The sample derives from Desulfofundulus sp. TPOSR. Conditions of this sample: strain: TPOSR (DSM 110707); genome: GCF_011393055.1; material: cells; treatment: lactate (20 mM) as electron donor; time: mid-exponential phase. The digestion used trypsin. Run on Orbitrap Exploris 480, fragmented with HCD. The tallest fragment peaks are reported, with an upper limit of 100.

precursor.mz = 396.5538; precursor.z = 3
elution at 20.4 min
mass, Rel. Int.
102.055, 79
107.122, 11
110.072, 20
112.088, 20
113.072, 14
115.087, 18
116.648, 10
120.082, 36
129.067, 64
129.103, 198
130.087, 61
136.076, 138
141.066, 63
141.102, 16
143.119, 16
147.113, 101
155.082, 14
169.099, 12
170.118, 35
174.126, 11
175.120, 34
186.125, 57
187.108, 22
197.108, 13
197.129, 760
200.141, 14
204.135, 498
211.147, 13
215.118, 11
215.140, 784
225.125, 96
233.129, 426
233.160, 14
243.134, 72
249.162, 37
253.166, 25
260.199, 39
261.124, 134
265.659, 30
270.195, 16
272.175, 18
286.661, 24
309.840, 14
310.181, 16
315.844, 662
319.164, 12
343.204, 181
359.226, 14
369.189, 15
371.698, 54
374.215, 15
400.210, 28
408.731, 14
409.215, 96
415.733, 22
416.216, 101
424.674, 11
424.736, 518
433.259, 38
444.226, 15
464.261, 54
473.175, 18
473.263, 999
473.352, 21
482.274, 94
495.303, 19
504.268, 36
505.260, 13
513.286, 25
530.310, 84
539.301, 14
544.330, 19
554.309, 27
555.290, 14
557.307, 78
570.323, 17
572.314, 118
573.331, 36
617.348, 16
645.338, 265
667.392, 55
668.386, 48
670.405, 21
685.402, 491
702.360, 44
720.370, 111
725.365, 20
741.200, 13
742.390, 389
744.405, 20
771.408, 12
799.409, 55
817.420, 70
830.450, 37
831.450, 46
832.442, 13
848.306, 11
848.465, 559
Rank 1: EIPYLRPDGK
Est. probability: 50%
Lower-ranked matches: ELPYLRPDGK (confidence 50%)
The I/L forms fit the peaks equally well.
Peak identities for the leading candidate:
147.113: y1+ +K
204.135: y2+ +G
319.164: y3+ +D
416.216: y4+ +P
572.314: y5+ +R
286.661: y5++
685.402: y6+ +L
343.204: y6++
848.465: y7+ +Y
424.736: y7++
473.263: y8++ +P
315.844: y8+++
243.134: b2+ +EI
129.103: y1-H2O+
130.087: y1-NH3+
186.125: y2-H2O+
187.108: y2-NH3+
554.309: y5-H2O+
555.290: y5-NH3+
667.392: y6-H2O+
830.450: y7-H2O+
415.733: y7-H2O++
464.261: y8-H2O++
225.125: b2-H2O+
102.055: a1+
215.140: a2+
211.147: IP internal
233.129: PY-CO internal
261.124: PY internal
270.195: LR internal
369.189: RPD internal
433.259: YLR internal
482.274: LRPD internal
530.310: PYLR internal
742.390: PYLRPD internal
112.088: imm R-NH3
136.076: imm Y